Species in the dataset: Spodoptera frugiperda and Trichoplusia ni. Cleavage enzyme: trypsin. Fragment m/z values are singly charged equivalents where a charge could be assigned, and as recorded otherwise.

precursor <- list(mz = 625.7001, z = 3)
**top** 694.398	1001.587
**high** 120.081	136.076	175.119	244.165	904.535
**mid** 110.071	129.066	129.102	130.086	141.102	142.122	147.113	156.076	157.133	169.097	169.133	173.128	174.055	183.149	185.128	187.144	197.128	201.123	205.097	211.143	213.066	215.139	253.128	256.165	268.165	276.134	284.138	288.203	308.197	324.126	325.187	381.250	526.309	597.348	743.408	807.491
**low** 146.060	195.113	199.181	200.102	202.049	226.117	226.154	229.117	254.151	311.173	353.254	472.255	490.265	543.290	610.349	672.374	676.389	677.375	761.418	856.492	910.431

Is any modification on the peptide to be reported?
The answer is no.

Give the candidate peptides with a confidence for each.
LTFGALASLPPLPATLHR
Estimated confidence: confident, 98%
Runners-up: none close

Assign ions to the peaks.
1001.587 -> y9, 694.398 -> y6, 120.081 -> imm. F, 904.535 -> y8, 175.119 -> y1, 201.123 -> internal SL, 110.071 -> imm. H, 157.133 -> internal AL-CO, 185.128 -> internal AL, 183.149 -> internal LP-CO, 187.144 -> a2, 308.197 -> internal LPP, 197.128 -> b2-H2O, 215.139 -> b2, 743.408 -> b8-H2O, 129.066 -> internal GA, 526.309 -> y4, 276.134 -> internal FGA, 211.143 -> internal LP, 141.102 -> internal PA-CO, 256.165 -> internal ALA, 597.348 -> y5, 169.097 -> internal PA, 173.128 -> internal SL-CO, 205.097 -> internal FG, 676.389 -> y6-H2O, 472.255 -> b5-H2O, 195.113 -> internal PP, 856.492 -> b9-H2O, 490.265 -> b5, 761.418 -> b8, 677.375 -> y6-NH3

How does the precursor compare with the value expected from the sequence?
By calculation the m/z is 625.6999, which means an error of +0.4 ppm.

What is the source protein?
Coatomer subunit alpha (LOC118270806, A0A9R0DV21, Spodoptera frugiperda), residues 984 to 1001 (not unique: other genes encoding it, 1).

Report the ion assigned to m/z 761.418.
The signal at m/z 761.418 corresponds to b8, namely the first 8 residues (LTFGALAS), charge 1+.